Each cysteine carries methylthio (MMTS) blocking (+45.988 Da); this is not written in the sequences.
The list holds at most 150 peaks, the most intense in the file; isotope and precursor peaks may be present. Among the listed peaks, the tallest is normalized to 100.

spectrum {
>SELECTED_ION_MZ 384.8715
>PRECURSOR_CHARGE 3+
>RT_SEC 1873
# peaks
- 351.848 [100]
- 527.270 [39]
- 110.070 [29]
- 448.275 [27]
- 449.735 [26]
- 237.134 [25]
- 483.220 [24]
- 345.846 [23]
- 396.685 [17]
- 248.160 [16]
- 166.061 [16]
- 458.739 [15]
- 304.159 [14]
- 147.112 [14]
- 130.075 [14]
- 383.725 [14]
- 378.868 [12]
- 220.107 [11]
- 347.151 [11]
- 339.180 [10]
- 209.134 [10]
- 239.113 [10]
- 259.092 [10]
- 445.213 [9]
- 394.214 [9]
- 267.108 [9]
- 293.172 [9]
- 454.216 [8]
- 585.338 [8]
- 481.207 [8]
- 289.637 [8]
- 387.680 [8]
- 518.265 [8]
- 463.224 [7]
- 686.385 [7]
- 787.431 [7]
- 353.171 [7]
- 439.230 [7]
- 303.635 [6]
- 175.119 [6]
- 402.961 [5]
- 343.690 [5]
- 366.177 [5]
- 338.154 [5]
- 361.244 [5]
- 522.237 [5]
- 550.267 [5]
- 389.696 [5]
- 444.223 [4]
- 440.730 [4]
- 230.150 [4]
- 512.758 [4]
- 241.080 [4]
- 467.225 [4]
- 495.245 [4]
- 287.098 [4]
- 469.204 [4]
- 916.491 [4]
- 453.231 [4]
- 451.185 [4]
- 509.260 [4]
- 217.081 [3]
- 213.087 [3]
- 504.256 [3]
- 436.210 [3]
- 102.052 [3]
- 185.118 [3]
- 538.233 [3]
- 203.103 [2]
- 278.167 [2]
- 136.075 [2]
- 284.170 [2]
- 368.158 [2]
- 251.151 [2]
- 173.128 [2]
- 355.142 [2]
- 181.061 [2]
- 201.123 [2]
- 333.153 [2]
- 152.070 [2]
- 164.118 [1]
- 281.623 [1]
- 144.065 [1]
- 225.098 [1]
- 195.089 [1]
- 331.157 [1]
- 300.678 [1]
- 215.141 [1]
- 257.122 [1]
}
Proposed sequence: VHETTHSLTK [firm]
PTMs: none; Explained intensity: 60%; Bonds covered: 9 of 9; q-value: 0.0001; Specificity: one end was not made by the enzyme
Fragment ions:
* 147.11 = y1 +K
* 248.16 = y2 +T
* 361.24 = y3 +L
* 448.28 = y4 +S
* 585.34 = y5 +H
* 293.17 = y5++
* 686.39 = y6 +T
* 343.69 = y6++
* 787.43 = y7 +T
* 394.21 = y7++
* 458.74 = y8++ +E
* 527.27 = y9++ +H
* 351.85 = y9+++
* 237.13 = b2 +VH
* 366.18 = b3 +E
* 467.23 = b4 +T
* 353.17 = b6++ +TH
* 396.69 = b7++ +S
* 453.23 = b8++ +L
* 230.15 = y2-H2O
* 284.17 = y5-H2O++
* 449.74 = y8-H2O++
* 518.27 = y9-H2O++
* 550.27 = b5-H2O
* 387.68 = b7-H2O++
* 444.22 = b8-H2O++
* 439.23 = a4
* 378.87 = precursor-H2O+++
* 173.13 = SL-CO internal
* 201.12 = SL internal
* 203.10 = TT internal
* 215.14 = LT internal
* 225.10 = HS internal
* 239.11 = TH internal
* 267.11 = HE internal
* 368.16 = HET internal
* 469.20 = HETT internal
* 110.07 = imm. H

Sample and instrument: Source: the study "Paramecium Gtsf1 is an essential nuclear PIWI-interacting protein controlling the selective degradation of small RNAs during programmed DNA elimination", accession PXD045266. Origin (species): Paramecium triaurelia. Sample conditions: strain: 51; material: whole cells; time: about 1.5 h before onset of autogamy; extract: anti-FLAG immunoprecipitation. The enzyme used for digestion was trypsin. The spectra were recorded on LTQ Orbitrap Elite.